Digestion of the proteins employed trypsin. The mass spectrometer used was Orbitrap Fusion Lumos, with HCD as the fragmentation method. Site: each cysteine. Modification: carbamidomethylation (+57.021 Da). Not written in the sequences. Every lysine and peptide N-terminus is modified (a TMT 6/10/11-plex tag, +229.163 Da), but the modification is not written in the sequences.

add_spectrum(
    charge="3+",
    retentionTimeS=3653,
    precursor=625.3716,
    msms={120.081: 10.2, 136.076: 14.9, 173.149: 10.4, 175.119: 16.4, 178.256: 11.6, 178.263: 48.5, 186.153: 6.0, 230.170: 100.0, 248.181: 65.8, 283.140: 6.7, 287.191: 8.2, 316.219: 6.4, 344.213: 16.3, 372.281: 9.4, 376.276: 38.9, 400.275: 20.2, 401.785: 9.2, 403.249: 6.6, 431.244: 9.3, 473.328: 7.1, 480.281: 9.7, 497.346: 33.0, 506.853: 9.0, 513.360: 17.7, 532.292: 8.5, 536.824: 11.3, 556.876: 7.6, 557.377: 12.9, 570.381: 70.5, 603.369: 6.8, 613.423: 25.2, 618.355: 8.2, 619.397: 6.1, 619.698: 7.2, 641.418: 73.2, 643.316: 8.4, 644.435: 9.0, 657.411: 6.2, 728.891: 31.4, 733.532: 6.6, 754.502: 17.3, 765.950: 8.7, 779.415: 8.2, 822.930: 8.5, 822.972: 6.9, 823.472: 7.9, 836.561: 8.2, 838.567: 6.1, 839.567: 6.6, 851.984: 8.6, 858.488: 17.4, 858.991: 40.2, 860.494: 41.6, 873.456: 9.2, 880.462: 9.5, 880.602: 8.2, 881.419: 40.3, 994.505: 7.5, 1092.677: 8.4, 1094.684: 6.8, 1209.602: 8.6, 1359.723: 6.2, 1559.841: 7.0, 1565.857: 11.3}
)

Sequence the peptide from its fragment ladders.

The precursor, m/z 625.3716 with charge state 3+, has neutral mass 1873.093 Da.

y ladder (C-terminus first), start = water + proton (19.018):
y1 376.276: +357.258 = K(+229.16)
y2 733.532: +357.256 = K(+229.16)
y3 880.602: +147.070 = F
Delta mass, final y ion to intact peptide (MH+): 993.50 = a gap that this step does not resolve

Here is the b series, read from the N-terminus and starting from a proton (1.007):
b1 344.213: +343.206 = N with the terminal +229.16
b2 431.244: +87.031 = S
b3 532.292: +101.048 = T
b 881.419: +349.127 = tentatively W + Y, order unknown
b 994.505: +113.086 = L/I
Difference between MH+ less water and the last b ion: 861.58 = a gap that this step does not resolve

Sequence with mass gaps: NST(349.127 Da)LFKK. Each L may be isoleucine.

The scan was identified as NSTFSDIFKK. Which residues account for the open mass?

FSD weighs 349.127, for the gap of 349.127.
Whole peptide: calculated 1873.092 Da, measured 1873.093.

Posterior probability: 99%
Fragment ions:
120.081 imm. F
230.170 cleaved tag
316.219 a1
344.213 b1
376.276 y1
403.249 a2
431.244 b2
497.346 y4^2
532.292 b3
619.698 precursor-NH3^3
733.532 y2
765.950 y9^2
880.602 y3
881.419 b6
994.505 b7